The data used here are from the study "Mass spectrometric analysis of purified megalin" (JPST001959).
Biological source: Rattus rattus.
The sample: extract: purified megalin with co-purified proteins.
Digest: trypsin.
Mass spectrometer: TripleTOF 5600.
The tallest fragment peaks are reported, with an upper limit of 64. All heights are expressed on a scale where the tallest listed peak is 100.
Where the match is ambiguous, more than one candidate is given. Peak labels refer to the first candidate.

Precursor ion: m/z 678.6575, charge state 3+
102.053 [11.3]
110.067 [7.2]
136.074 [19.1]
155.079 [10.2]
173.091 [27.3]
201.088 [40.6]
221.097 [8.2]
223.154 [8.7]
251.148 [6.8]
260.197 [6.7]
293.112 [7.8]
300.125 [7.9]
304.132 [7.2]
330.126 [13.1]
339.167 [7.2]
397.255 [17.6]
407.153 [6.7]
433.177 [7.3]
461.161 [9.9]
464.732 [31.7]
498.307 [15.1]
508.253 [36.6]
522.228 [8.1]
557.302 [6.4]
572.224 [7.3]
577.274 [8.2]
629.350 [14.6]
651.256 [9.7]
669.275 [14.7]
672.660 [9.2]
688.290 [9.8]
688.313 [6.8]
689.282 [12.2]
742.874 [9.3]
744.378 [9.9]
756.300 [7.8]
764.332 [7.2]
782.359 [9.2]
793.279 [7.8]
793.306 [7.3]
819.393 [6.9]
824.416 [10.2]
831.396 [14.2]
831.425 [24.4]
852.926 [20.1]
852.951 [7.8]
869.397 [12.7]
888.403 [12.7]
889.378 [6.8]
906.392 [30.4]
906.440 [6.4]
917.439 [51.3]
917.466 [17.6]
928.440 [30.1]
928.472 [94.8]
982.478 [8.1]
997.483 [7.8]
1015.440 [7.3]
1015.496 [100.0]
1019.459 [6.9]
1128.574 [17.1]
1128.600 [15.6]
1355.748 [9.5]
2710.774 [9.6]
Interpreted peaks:
* 260.197 = y2
* 397.255 = y3
* 498.307 = y4
* 629.350 = y5
* 744.378 = y6
* 831.396 = y7
* 928.440 = y8
* 464.732 = y8++
* 1015.496 = y9
* 508.253 = y9++
* 1128.574 = y10
* 742.874 = y13++
* 824.416 = y14++
* 852.926 = y15++
* 917.439 = y16++
* 201.088 = b2
* 330.126 = b3
* 793.306 = b7
* 906.392 = b8
* 1019.459 = b9
* 997.483 = y9-H2O
* 173.091 = a2
* 672.660 = parent-H2O+++
* 293.112 = int(YE)
* 136.074 = Y immonium
Potential peptides:
* AEEGYENLLSPSDMTHIK	99%
PTMs: none | Chemical formula: C87H136N22O32S | Error: +4.7 ppm | Cleavages seen: 14 of 17 | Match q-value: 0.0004 | Protein match: Alpha-2-macroglobulin receptor-associated protein (Lrpap1, Q99068) | Position in protein: 199-216 | Residues whose order the peaks leave open: A1-E2, E6-N7, I17-K18